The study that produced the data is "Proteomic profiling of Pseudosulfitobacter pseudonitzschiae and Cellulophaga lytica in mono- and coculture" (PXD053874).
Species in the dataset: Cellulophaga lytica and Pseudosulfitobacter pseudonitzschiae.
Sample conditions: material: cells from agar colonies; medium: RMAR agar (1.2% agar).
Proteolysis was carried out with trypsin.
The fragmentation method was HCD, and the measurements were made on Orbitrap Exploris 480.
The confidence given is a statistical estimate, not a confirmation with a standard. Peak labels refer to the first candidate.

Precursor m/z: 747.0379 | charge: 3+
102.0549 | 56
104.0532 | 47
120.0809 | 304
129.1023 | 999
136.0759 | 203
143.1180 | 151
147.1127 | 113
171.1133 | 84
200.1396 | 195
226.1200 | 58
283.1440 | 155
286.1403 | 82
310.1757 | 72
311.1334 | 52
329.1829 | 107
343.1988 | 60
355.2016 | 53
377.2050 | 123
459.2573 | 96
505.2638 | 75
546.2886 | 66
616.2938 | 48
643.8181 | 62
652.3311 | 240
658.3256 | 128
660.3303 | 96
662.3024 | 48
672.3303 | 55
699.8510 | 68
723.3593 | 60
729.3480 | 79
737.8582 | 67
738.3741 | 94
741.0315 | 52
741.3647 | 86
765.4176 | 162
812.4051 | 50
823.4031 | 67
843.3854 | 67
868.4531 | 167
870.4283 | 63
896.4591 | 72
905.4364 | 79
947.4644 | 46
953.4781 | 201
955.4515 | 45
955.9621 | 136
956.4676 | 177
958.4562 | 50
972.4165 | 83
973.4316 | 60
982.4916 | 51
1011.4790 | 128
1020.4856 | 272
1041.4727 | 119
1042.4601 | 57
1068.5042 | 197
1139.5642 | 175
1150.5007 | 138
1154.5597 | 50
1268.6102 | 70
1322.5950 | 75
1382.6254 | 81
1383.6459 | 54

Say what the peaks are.
147.1127 y1 | 377.2050 y3 | 505.2638 y4 | 652.3311 y5 | 765.4176 y6 | 896.4591 y7 | 953.4781 y8 | 1068.5042 y9 | 1382.6254 y12 | 812.4051 y14 2+ | 905.4364 y16 2+ | 955.9621 y17 2+ | 1020.4856 y18 2+ | 723.3593 y19 3+ | 200.1396 b2 | 329.1829 b3 | 616.2938 b6 | 643.8181 b12 2+ | 672.3303 b13 2+ | 737.8582 b14 2+ | 982.4916 b18 2+ | 129.1023 y1-H2O | 947.4644 y17-NH3 2+ | 1011.4790 y18-H2O 2+ | 1154.5597 b11-NH3 | 1268.6102 b12-H2O | 741.0315 precursor-H2O 3+ | 741.3647 precursor-NH3 3+ | 102.0549 immonium E | 104.0532 immonium M | 120.0809 immonium F | 956.4676 y17 2+ M+1

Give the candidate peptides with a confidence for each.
{"AKETADKLNEADGMIFQTEK": "99%"}